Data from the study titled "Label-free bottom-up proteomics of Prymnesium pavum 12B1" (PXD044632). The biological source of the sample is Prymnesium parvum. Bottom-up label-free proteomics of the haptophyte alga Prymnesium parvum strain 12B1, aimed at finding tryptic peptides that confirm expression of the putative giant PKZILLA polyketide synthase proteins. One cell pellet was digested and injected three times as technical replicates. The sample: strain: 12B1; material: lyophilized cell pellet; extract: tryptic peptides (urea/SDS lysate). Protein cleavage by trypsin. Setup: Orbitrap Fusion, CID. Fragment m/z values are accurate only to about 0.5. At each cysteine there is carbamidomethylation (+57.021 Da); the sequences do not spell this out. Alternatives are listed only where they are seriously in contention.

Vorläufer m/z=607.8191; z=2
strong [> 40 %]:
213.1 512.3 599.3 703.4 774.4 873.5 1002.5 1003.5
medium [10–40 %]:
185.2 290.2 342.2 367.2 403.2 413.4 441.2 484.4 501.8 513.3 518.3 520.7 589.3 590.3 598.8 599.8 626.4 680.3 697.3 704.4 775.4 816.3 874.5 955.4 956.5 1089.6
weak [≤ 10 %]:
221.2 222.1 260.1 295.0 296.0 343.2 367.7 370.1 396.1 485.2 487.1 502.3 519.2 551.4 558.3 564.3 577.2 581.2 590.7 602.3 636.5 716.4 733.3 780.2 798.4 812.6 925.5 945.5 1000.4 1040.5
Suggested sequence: LVEVANADIDR (firm, 99%)
Modifications: none
Calculated mass: 1213.6303 Da
Backbone bonds with an ion: 10 of 10
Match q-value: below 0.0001
Protein's organism: Prymnesium parvum
Stretches of unproven order: none
Annotation:
1002.5  y9
774.4  y7
703.4  y6
873.5  y8
1003.5  y9+i
599.3  parent-18^2
512.3  b5
213.1  b2
518.3  y4
441.2  b4
342.2  b3
501.8  y9^2
589.3  y5
185.2  a2
874.5  y8+i
775.4  y7+i
413.4  a4
704.4  y6+i
697.3  b7
403.2  y3
680.3  b7-17
290.2  y2
626.4  b6
513.3  b5+i
590.3  y5+i
551.4  y10^2
1040.5  b10
519.2  y4+i
925.5  b9
812.6  b8